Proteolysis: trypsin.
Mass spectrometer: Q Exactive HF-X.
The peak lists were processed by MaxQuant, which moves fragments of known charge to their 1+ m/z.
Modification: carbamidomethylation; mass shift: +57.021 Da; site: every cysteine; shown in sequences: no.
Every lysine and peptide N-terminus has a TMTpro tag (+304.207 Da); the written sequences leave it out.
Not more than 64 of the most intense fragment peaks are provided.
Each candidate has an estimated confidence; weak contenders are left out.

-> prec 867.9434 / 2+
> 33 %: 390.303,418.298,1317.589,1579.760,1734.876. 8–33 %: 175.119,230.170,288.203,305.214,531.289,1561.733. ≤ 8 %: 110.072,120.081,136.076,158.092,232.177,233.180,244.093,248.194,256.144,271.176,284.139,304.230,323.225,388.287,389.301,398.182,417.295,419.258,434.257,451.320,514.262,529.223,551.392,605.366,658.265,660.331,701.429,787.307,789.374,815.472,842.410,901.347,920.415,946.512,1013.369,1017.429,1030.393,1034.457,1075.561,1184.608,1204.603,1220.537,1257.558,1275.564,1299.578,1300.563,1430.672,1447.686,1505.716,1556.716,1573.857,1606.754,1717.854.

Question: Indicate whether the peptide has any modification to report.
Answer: The answer is no.

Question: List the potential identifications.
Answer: {"IPWNMEENELR": "very strong"}

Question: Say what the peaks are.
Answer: y1-NH3 at 158.092; y1 at 175.119; internal-EN at 244.093; internal-PW-CO at 256.144; y2-NH3 at 271.176; internal-PW at 284.139; y2 at 288.203; intact tag at 305.214; a1 at 390.303; internal-PWN at 398.182; b1 at 418.298; y4-NH3 at 514.262; internal-PWNM at 529.223; y4 at 531.289; internal-PWNME at 658.265; y5 at 660.331; b3 at 701.429; internal-PWNMEE at 787.307; y6 at 789.374; b4 at 815.472; y7 at 920.415; b5 at 946.512; y8-NH3 at 1017.429; y8 at 1034.457; b6 at 1075.561; b7 at 1204.603; y9 at 1220.537; y10-H2O at 1299.578; y10-NH3 at 1300.563; y10 at 1317.589; b9 at 1447.686; p at 1734.876

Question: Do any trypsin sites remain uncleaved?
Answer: Zero.

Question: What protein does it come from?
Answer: SRA stem-loop-interacting RNA-binding protein, mitochondrial (SLIRP, A0A9F3QTZ5), residues 18 to 28.

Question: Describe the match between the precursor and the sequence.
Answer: Since the calculated m/z is 867.9438, the error works out to -0.5 ppm.

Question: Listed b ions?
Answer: b1, b3, b4, b5, b6, b7 and b9.